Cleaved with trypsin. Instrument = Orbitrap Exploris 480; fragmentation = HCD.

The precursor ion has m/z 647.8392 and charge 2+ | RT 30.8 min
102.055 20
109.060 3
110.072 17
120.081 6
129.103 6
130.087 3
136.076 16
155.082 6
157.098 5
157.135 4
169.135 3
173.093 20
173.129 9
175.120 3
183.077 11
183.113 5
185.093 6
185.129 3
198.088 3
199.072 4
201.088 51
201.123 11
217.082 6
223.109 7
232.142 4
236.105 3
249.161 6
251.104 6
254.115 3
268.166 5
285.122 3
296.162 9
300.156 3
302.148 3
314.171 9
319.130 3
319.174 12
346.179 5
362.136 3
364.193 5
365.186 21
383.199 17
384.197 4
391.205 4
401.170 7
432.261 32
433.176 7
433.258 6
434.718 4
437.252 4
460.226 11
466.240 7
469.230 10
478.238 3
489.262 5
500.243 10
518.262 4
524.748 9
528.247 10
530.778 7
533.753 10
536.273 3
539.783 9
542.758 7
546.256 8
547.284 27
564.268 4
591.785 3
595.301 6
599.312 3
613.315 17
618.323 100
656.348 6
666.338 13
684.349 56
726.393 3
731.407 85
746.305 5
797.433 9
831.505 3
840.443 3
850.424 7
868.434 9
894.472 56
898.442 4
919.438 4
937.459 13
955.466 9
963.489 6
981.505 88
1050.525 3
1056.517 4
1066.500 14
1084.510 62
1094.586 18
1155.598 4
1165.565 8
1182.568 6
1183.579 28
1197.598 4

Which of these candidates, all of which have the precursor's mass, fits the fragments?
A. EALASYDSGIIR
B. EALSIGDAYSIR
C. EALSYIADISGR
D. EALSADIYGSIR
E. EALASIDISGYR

Option C.

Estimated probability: 99%
What each peak is: 175.12 [y1] | 232.14 [y2] | 319.17 [y3] | 432.26 [y4] | 547.28 [y5] | 618.32 [y6] | 731.41 [y7] | 894.47 [y8] | 981.51 [y9] | 1094.59 [y10] | 201.09 [b2] | 314.17 [b3] | 564.27 [b5] | 302.15 [y3-17] | 963.49 [y9-18] | 183.08 [b2-18] | 296.16 [b3-18] | 546.26 [b5-18] | 102.06 [a1] | 173.09 [a2] | 536.27 [a5] | 157.14 [int(AL-28)] | 173.13 [int(LS-28)] | 183.11 [int(LS-18)] | 185.13 [int(AL)] | 201.12 [int(LS)] | 223.11 [int(SY-28)] | 251.10 [int(SY)] | 300.16 [int(IAD)] | 136.08 [imm Y]